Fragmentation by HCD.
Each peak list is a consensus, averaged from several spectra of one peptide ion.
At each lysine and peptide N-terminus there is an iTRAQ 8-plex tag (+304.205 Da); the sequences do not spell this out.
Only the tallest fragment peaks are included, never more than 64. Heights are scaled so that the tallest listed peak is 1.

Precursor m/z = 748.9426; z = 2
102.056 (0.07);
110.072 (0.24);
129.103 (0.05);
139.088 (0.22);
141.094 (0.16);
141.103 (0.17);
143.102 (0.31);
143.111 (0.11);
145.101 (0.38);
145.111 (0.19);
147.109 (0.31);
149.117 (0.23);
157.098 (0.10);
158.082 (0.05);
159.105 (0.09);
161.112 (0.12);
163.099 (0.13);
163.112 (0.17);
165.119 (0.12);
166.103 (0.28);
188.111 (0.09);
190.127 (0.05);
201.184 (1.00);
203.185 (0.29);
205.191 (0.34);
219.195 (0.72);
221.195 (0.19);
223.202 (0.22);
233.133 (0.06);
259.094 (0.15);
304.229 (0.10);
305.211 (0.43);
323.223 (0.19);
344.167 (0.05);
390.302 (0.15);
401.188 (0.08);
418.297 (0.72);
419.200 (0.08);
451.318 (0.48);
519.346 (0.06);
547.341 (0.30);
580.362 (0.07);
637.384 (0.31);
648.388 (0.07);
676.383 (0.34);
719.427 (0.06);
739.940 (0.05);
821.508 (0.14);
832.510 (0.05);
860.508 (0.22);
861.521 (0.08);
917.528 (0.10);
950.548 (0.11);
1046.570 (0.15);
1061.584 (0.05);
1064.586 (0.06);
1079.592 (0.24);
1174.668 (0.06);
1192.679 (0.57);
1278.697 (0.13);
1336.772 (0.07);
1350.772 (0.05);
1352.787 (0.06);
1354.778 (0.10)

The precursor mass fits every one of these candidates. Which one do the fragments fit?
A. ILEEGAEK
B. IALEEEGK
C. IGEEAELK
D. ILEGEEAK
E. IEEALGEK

Answer: E (IEEALGEK). b and y ions matched in the spectrum: 6 for A, 6 for B, 4 for C, 4 for D and 12 for E.

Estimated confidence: 99%
Interpreted peaks: 102.06 E immonium | 305.21 cleaved tag | 390.30 a1 | 418.30 b1 | 451.32 y1 | 519.35 a2 | 547.34 b2 | 580.36 y2 | 637.38 y3 | 648.39 a3 | 676.38 b3 | 739.94 prec-H2O^2 | 821.51 y5 | 832.51 a5 | 860.51 b5 | 861.52 b5 M+1 | 917.53 b6 | 950.55 y6 | 1046.57 b7 | 1061.58 y7-H2O | 1079.59 y7